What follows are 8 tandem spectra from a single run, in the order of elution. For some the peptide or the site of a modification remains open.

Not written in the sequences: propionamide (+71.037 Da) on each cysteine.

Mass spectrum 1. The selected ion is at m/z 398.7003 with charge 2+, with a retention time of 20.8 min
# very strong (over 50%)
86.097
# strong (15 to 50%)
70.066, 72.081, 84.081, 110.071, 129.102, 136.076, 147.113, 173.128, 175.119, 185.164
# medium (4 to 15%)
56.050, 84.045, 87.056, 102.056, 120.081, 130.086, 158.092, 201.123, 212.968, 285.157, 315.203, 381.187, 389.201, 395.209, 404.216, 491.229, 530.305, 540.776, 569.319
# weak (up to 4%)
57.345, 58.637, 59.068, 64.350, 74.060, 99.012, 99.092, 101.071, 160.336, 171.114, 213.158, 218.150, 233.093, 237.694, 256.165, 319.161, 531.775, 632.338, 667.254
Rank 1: unidentified

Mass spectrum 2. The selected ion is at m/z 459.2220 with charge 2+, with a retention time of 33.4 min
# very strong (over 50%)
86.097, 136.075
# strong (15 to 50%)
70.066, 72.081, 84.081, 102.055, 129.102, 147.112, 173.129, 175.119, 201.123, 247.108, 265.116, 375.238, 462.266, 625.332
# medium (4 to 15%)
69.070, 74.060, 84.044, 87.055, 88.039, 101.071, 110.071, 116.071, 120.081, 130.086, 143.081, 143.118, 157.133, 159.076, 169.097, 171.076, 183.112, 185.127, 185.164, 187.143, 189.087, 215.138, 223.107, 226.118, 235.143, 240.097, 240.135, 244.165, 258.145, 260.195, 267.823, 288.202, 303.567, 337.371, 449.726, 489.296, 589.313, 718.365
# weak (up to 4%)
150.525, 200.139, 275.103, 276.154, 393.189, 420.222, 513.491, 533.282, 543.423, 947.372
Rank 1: EYYSSLR
Probability correct: 85%
Could also be: another sequence or form - 15%
Modified residues: none | Molecular formula: C41H60N10O14 | Explained intensity: 52% | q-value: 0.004
Annotated peaks: 84.04 E-H2O immonium, 86.10 L/I immonium, 102.06 a1, 136.08 Y immonium, 173.13 internal SL-CO, 175.12 y1, 183.11 internal SL-H2O, 201.12 internal SL, 265.12 a2, 275.10 b2-H2O, 288.20 y2, 375.24 y3, 462.27 y4, 625.33 y5

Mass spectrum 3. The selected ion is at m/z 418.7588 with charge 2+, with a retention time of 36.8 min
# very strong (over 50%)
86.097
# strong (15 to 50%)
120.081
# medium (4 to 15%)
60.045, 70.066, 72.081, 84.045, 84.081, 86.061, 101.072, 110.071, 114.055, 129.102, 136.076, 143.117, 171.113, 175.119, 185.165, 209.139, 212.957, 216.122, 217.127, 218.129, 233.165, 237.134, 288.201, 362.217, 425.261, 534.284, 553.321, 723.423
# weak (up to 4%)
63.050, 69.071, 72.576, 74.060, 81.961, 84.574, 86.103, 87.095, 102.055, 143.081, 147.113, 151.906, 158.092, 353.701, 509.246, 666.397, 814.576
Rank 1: LGLQHLR
Probability correct: 95%
Modified residues: none | Molecular formula: C37H65N13O9 | Explained intensity: 55% | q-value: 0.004
Annotated peaks: 84.05 Q-NH3 immonium, 86.10 L/I immonium, 101.07 Q immonium, 110.07 H immonium, 143.12 a2, 158.09 y1-NH3, 171.11 b2, 175.12 y1, 288.20 y2, 353.70 y6-NH3++, 362.22 y6++, 425.26 y3, 553.32 y4, 666.40 y5, 723.42 y6

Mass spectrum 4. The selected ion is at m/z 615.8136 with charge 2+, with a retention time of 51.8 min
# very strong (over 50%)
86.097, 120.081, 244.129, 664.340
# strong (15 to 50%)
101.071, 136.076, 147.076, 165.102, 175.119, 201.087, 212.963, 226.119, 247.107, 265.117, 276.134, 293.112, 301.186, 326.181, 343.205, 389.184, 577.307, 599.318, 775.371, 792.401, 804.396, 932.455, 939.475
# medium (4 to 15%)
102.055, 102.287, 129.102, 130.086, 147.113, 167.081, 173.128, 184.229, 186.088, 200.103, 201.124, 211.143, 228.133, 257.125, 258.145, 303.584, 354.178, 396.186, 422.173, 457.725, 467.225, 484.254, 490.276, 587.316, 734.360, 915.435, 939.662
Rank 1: none found

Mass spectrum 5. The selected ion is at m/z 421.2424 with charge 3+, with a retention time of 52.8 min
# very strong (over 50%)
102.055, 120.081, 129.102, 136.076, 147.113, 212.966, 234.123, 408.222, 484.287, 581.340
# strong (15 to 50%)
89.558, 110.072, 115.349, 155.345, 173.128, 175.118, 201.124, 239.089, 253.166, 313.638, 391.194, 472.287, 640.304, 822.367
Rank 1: unidentified

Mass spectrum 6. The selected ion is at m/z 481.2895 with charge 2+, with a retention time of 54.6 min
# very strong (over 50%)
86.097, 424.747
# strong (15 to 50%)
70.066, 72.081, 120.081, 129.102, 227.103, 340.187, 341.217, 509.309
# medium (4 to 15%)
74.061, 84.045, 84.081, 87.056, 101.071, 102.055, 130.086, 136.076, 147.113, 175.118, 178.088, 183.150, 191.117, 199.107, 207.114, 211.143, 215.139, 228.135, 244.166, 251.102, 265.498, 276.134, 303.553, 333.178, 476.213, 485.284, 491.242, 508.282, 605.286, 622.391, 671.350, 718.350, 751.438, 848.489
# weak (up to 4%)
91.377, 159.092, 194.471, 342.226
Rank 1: INIITYPK
Probability correct: 70%
Could also be: another sequence or form - 30%
Annotated peaks: 70.07 P immonium, 74.06 T immonium, 84.08 K-NH3 immonium, 86.10 L/I immonium, 87.06 N immonium, 129.10 y1-H2O, 130.09 y1-NH3, 136.08 Y immonium, 147.11 y1, 215.14 internal IT, 228.14 b2, 244.17 y2, 341.22 b3, 424.75 y7++, 508.28 y4, 848.49 y7

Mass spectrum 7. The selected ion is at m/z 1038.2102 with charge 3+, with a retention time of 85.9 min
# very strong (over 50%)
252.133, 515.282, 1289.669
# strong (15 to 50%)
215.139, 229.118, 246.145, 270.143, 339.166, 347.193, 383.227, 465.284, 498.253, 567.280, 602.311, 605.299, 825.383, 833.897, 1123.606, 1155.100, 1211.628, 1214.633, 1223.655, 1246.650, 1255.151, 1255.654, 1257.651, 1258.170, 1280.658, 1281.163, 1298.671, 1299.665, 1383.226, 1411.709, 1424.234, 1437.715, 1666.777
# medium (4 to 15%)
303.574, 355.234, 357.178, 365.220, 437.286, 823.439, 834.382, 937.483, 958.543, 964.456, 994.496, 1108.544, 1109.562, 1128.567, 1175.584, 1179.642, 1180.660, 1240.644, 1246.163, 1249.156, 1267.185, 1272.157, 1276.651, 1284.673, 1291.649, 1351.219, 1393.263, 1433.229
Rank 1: no peptide assigned

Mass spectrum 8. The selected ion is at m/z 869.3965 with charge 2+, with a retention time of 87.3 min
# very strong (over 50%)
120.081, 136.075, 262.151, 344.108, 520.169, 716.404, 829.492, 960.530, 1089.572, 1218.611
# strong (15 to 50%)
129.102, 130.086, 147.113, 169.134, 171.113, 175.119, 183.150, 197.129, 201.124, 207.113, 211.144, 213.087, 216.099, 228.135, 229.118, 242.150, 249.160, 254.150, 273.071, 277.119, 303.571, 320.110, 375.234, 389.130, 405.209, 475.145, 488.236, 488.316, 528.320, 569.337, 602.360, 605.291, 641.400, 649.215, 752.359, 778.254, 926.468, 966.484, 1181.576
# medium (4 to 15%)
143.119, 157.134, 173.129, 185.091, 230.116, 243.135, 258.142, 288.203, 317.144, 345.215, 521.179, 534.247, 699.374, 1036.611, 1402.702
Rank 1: no peptide assigned

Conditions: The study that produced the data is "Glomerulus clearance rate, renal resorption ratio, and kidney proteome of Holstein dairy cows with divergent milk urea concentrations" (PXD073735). The biological material was derived from Bos taurus. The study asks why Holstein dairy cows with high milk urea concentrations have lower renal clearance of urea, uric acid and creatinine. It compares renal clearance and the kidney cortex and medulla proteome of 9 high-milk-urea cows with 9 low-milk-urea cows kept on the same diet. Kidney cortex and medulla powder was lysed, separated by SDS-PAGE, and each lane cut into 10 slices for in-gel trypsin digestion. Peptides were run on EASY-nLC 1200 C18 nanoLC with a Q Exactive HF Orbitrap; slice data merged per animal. Sample conditions: strain: German Holstein; material: kidney cortex and medulla; medium: total mixed ration, 15% crude protein. Proteins were digested with trypsin. The measurements were made on Q Exactive HF.